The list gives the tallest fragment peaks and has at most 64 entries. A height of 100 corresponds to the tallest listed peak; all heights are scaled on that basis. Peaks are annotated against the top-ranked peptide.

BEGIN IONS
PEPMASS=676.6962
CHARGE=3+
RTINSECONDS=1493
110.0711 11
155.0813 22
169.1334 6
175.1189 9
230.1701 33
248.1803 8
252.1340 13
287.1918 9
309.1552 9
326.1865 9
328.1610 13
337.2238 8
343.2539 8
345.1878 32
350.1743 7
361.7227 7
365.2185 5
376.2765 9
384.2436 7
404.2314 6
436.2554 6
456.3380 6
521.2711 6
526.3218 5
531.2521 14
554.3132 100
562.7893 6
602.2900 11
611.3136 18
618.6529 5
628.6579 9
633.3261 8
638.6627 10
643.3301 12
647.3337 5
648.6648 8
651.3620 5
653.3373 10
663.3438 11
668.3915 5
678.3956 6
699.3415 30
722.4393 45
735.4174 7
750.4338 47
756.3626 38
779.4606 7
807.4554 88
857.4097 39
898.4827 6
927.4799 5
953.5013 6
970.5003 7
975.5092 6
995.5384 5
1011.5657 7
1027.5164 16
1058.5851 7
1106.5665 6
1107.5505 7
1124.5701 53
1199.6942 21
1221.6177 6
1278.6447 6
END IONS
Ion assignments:
y1 175.1189
y3 345.1878
y5 531.2521
y6 602.2900
y7 699.3415
y7(2+) 350.1743
y8 756.3626
y9 857.4097
y10 970.5003
y11 1027.5164
y12 1124.5701
y12(2+) 562.7893
y13 1221.6177
y13(2+) 611.3136
y14 1278.6447
b1 287.1918
b2 384.2436
b4 554.3132
b5 651.3620
b6 750.4338
b7 807.4554
b10 1058.5851
y3-NH3 328.1610
y12-H2O 1106.5665
y12-NH3 1107.5505
a4 526.3218
a6 722.4393
a7 779.4606
int(GP) 155.0813
int(GPP) 252.1340
int(GPPG) 309.1552
int(PPGL) 365.2185
int(PP[+15.9949]GPVG) 521.2711
intact tag 230.1701
Sequences that fit: {"[+229.1629]-GPP[+15.9949]GPVGPPGLTGPAGEP[+15.9949]GR": "moderate, 70%", "none of these": "very weak, 30%"}

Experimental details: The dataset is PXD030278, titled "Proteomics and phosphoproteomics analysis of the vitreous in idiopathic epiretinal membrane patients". The sample derives from Homo sapiens. The proteins were cleaved with trypsin. The spectra come from Orbitrap Exploris 480, and fragmentation was by HCD.